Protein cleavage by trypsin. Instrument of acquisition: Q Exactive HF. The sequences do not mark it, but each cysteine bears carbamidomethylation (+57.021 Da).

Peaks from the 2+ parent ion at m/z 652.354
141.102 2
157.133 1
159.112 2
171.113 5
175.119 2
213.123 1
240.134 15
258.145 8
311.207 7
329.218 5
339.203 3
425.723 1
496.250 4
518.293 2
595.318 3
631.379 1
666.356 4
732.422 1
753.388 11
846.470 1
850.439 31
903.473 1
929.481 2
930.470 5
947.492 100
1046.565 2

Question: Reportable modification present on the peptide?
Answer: Modifications to report: none.

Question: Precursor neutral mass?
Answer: In daltons, 1302.693, from (m/z − 1.00728) × 2.

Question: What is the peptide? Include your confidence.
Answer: LGSVPPSAVGTYR, probability 99%

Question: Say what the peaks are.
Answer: [(175.119, "y1"), (496.250, "y4"), (595.318, "y5"), (666.356, "y6"), (753.388, "y7"), (850.439, "y8"), (425.723, "y8^2"), (947.492, "y9"), (1046.565, "y10"), (171.113, "b2"), (258.145, "b3"), (929.481, "y9-18"), (930.470, "y9-17"), (240.134, "b3-18"), (339.203, "b4-18")]

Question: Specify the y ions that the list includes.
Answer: y1, y4, y5, y6, y7, y8, y9 and y10.

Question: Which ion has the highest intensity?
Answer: The ion y9 gives the peak at m/z 947.492; it corresponds to the last 9 residues (PPSAVGTYR), charge 1+.

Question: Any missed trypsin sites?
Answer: No.

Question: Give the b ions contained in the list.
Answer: b2 and b3.